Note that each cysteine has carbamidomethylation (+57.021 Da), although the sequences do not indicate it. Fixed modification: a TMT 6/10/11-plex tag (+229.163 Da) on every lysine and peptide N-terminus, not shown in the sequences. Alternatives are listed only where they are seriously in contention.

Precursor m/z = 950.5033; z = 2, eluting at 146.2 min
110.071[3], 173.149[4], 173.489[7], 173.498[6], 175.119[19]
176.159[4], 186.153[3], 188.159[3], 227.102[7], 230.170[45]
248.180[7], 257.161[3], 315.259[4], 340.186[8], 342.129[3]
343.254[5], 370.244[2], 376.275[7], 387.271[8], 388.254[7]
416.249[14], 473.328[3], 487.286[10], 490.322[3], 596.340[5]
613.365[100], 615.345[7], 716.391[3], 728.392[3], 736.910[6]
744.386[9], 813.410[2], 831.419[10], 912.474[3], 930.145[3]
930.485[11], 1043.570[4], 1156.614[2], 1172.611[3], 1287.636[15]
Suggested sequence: WAQESVIEDPELVR (very high)
PTMs: only the fixed ones; Monoisotopic mass: 1898.9941 Da; Explained intensity: 82%; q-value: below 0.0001; Measured neutral mass: 1898.992 Da; Residues the ladder does not order: P10-E11, L12-V13
Matched peaks:
ion	m/z
y1	175.119
y3	387.271
y5	613.365
y6	728.392
y10	1156.614
b1	416.249
b2	487.286
b3	615.345
b4	744.386
b5	831.419
b6	930.485
b7	1043.570
b8	1172.611
b9	1287.636
y2-NH3	257.161
y3-NH3	370.244
y5-NH3	596.340
b5-H2O	813.410
b6-H2O	912.474
a1	388.254
a4	716.391
PE internal	227.102
PEL internal	340.186
EDP internal	342.129
cleaved tag	230.170

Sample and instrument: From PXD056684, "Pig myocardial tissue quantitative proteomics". The sample is from Sus scrofa domesticus. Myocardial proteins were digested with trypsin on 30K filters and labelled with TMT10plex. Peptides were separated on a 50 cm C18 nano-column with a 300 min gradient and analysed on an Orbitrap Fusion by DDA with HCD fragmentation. The enzyme used for digestion was trypsin. These are HCD spectra acquired on Orbitrap Fusion.